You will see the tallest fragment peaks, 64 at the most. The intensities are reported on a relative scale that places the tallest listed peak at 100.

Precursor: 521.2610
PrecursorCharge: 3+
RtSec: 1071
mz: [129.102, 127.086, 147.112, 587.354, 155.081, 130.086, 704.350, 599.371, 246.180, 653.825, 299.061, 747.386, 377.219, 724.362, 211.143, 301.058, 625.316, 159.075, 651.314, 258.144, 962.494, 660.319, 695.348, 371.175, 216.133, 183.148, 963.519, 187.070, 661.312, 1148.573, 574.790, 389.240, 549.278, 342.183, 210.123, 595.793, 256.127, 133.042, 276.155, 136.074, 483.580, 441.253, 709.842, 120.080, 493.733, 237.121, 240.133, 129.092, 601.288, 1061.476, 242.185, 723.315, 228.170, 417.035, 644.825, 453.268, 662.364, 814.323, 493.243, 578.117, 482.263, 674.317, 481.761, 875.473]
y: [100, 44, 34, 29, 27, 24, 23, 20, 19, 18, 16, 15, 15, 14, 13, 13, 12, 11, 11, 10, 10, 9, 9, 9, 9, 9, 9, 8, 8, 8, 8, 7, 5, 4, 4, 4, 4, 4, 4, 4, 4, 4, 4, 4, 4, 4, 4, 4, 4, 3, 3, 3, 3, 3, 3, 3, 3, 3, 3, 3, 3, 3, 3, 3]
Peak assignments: 147.112 = y1, 246.180 = y2, 377.219 = y3, 587.354 = y5, 747.386 = y6, 875.473 = y7, 481.761 = y8++, 1148.573 = y10, 574.790 = y10++, 625.316 = y11++, 653.825 = y12++, 704.350 = y13++, 155.081 = b2, 256.127 = b3, 129.102 = y1-H2O, 130.086 = y1-NH3, 228.170 = y2-H2O, 644.825 = y12-H2O++, 695.348 = y13-H2O++, 127.086 = a2, 159.075 = int TG, 183.148 = int PL-CO, 187.070 = int GE, 211.143 = int PL, 216.133 = int SK, 342.183 = int PLM, 371.175 = int C(cam)PL, 441.253 = int PLMV, 133.042 = imm(C(cam)), 482.263 = y8++ isotope
Peptide: GPTGTGESKC(cam)PLMVK 99%
Molecular formula: C65H112N18O22S2
Calculated mass: 1560.7640 Da
Precursor mass error: -1.8 ppm
Explained intensity: 69%
Bond coverage: 11 of 14
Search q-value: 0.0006
Source protein: Transthyretin (TTR, P02766)
Position in protein: 21-35
Organism: Homo sapiens
Precursor neutral mass: 1560.761 Da
Order not fixed by the main ion series: G1-P2, G6-E7, P11-L12

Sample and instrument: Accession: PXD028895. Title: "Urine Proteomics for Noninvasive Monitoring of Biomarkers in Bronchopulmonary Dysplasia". The sample comes from Homo sapiens. Experimental condition: material: urine; time: within 72 hours of birth; extract: MStern Blotting tryptic digest. enzyme=trypsin. The spectra come from Q Exactive, and fragmentation was by HCD.